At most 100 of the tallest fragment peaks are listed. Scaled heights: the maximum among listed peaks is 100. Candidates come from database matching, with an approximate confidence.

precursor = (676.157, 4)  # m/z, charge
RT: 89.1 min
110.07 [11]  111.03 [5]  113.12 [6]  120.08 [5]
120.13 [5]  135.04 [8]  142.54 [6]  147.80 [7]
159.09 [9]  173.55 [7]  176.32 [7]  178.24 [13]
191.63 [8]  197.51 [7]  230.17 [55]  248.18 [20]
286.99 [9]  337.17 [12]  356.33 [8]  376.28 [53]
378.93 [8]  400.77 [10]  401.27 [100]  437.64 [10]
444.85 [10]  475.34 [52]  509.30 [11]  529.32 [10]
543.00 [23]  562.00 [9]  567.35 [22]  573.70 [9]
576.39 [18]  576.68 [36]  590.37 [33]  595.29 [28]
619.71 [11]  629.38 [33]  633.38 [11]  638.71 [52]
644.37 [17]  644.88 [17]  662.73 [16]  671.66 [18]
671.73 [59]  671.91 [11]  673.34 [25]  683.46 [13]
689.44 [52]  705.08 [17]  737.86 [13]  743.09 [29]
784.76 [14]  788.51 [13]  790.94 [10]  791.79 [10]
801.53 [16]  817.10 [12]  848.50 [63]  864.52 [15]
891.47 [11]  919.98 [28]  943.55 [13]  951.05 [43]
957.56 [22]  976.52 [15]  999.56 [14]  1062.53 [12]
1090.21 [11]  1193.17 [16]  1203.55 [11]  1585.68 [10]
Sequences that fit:
#1 (tmt)-VK(tmt)DGPGGK(tmt)EATWVVDVK(tmt): very strong, 99%
PTMs: a TMT 6/10/11-plex tag on the N-terminus, a TMT 6/10/11-plex tag on K2, a TMT 6/10/11-plex tag on K8 and a TMT 6/10/11-plex tag on K17; Monoisotopic mass: 2700.5986 Da; Matched intensity: 52%; Bond coverage: 9 of 16; Organism: Felis catus; Measured neutral mass: 2700.599 Da
Fragment matches: y1 (376.28); y2 (475.34); y3 (590.37); y4 (689.44); y5 (788.51); y14²⁺ (951.05); y16³⁺ (791.79); b3 (801.53); b3²⁺ (401.27); b10³⁺ (543.00); b11²⁺ (864.52); b11³⁺ (576.68); b12²⁺ (957.56); b12³⁺ (638.71); b13³⁺ (671.73); b15³⁺ (743.09); y7-H2O²⁺ (529.32); y15-H2O²⁺ (999.56); precursor-H2O⁴⁺ (671.66); imm. W (159.09); intact tag (230.17); precursor-H2O⁴⁺+i (671.91)

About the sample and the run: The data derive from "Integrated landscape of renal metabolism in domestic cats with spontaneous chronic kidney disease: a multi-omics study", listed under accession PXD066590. The material is from Felis catus. The sample: material: kidney medulla. Enzyme: trypsin. Instrument | Orbitrap Fusion Lumos.